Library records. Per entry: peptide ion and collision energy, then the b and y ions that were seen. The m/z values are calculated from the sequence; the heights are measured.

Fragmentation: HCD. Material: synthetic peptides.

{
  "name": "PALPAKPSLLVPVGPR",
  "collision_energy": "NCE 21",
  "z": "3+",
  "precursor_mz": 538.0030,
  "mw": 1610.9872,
  "data": [[169.097, 25.00, "b2"], [263.161, 40.62, "y5++"], [282.181, 40.62, "b3"], [312.695, 6.25, "y6++"], [450.271, 3.12, "b5"], [494.813, 21.88, "b10++"], [517.821, 6.25, "y10++"], [525.314, 100.00, "y5"], [544.347, 50.00, "b11++"], [578.366, 3.12, "b6"], [624.383, 9.38, "y6"], [665.914, 84.38, "y13++"], [722.456, 28.12, "y14++"], [737.467, 6.25, "y7"], [757.974, 15.62, "y15++"], [988.619, 15.62, "b10"], [1034.636, 6.25, "y10"], [1087.687, 15.62, "b11"]]
}

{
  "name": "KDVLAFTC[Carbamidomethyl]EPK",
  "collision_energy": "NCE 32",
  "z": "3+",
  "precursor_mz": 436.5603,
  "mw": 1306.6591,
  "data": [[147.113, 35.01, "y1"], [187.108, 16.00, "y3++"], [244.129, 21.00, "b2"], [244.166, 100.00, "y2"], [317.647, 4.00, "y5++"], [343.198, 23.00, "b3"], [373.208, 8.00, "y3"], [456.282, 28.00, "b4"], [527.319, 50.00, "b5"], [533.239, 38.99, "y4"], [634.286, 64.99, "y5"], [674.387, 14.00, "b6"], [781.355, 17.00, "y6"], [852.392, 7.00, "y7"]]
}

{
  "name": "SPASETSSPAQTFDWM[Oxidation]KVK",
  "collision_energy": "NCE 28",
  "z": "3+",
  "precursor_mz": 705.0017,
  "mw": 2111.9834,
  "data": [[147.113, 25.00, "y1"], [185.092, 90.62, "b2"], [246.181, 9.38, "y2"], [256.129, 75.00, "b3"], [343.161, 28.12, "b4"], [354.199, 9.38, "y5++"], [374.276, 9.38, "y3"], [472.204, 21.88, "b5"], [485.247, 12.50, "y7++"], [521.312, 6.25, "y4"], [535.771, 12.50, "y8++"], [573.251, 15.62, "b6"], [599.800, 6.25, "y9++"], [635.318, 3.12, "y10++"], [660.284, 15.62, "b7"], [683.845, 75.00, "y11++"], [707.391, 31.25, "y5"], [727.361, 34.38, "y12++"], [747.316, 28.12, "b8"], [770.877, 46.88, "y13++"], [821.401, 84.38, "y14++"], [822.418, 62.50, "y6"], [885.922, 46.88, "y15++"], [915.405, 18.75, "b10"], [929.438, 100.00, "y16++"], [964.957, 75.00, "y17++"], [969.486, 34.38, "y7"], [1043.464, 6.25, "b11"], [1070.534, 43.75, "y8"], [1144.512, 3.12, "b12"], [1198.593, 12.50, "y9"], [1269.630, 6.25, "y10"], [1366.682, 28.12, "y11"], [1453.714, 3.12, "y12"], [1540.746, 3.12, "y13"]]
}